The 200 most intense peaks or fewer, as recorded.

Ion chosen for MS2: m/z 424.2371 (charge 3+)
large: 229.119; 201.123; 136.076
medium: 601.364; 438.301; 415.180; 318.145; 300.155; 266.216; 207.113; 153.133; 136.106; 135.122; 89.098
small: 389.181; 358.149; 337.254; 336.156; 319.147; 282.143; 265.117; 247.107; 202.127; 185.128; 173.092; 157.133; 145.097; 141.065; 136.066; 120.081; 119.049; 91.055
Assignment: DLADLAAYTALK(+6), secure
Mods: a heavy SILAC label on K12 | Molecular formula: C51[13C]6H93N13O19 | Calculated monoisotopic mass: 1269.6912 Da | Precursor mass error: -1.4 ppm | Share of listed intensity explained: 86% | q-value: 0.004 | From protein: Laminin subunit alpha-5 (LAMA5, O15230) | Precursor neutral mass: 1269.689 Da | Residues whose order the peaks leave open: D1-L2, L5-A7
Assigned peaks: 201.12 a2, 136.08 imm Y, 229.12 b2, 153.13 y1, 300.16 b3, 415.18 b4, 438.30 y4, 135.12 y1-H2O, 266.22 y2, 318.15 internal AYT-H2O, 136.11 y1-NH3, 601.36 y5, 173.09 internal TA, 247.11 internal YT-H2O, 202.13 a2 isotope, 319.15 internal AYT-H2O isotope, 337.25 y3, 336.16 internal AYT, 157.13 internal LA-CO, 145.10 internal TA-CO, 282.14 b3-H2O, 265.12 internal YT, 185.13 internal LA

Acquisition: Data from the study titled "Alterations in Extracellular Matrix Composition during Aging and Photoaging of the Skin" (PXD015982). Source species: Homo sapiens. Conditions of this sample: material: skin, inner arm (sun-protected). Enzyme used for proteolysis: trypsin. Acquired on LTQ Orbitrap Velos.